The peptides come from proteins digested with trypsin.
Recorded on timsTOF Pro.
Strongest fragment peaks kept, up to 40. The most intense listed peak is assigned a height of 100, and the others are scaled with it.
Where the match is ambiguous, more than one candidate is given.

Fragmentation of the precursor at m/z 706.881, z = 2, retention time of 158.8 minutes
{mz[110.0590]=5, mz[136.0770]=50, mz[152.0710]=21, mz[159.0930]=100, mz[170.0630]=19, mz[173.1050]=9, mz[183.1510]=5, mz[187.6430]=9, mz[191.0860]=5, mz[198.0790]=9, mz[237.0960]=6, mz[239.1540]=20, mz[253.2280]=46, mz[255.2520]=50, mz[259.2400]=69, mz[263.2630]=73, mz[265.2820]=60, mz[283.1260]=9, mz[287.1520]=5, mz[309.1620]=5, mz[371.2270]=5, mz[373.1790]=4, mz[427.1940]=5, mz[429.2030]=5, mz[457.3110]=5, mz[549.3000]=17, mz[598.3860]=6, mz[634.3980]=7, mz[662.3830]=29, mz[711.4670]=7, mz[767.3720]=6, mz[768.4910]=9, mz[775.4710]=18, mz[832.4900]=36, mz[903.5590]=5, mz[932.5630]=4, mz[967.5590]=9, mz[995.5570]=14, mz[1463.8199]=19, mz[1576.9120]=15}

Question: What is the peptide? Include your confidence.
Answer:
* [TMTpro]-PM[Oxidation]ILGYWNV [0.98]

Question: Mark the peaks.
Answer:
ion	m/z
imm(Y)	136.0770
imm(W)	159.0930
b2	549.3000
b3-CH4SO	598.3860
a3	634.3980
b3	662.3830
b4-CH4SO	711.4670
b5-CH4SO	768.4910
b4	775.4710
b5	832.4900
a6	967.5590
b6	995.5570

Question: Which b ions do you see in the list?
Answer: b2, b3, b4, b5 and b6.